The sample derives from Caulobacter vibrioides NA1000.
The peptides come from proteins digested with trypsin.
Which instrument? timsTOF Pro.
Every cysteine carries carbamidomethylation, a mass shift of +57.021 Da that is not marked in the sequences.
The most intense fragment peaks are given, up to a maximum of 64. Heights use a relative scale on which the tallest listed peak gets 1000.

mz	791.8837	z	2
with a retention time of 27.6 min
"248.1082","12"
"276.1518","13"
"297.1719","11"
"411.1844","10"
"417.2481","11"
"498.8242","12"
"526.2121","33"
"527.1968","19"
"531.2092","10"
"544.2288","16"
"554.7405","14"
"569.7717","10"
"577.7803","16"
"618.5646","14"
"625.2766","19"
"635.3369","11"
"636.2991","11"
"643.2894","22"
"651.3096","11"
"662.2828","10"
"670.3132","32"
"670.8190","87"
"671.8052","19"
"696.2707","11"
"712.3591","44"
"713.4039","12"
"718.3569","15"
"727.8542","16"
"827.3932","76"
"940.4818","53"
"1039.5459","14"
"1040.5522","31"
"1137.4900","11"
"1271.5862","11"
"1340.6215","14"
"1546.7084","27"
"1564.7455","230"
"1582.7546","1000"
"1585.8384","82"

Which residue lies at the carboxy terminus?
E, that is, glutamate.

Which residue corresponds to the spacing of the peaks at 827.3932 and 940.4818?
They sit 113.0886 apart, and that matches leucine or isoleucine (L/I) (residue mass 113.0841).

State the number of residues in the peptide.
14 amino acid residues.

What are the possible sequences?
EIADDVIDHEGLKE
Assignment confidence: near certain
Not ruled out: none

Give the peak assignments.
276.1518  y2
411.1844  b4-H2O
526.2121  b5-H2O
544.2288  b5
577.7803  y10++
625.2766  b6-H2O
643.2894  b6
670.8190  y12++
712.3591  y6
718.3569  b13++
827.3932  y7
940.4818  y8
1039.5459  y9
1137.4900  b10
1340.6215  y12
1582.7546  precursor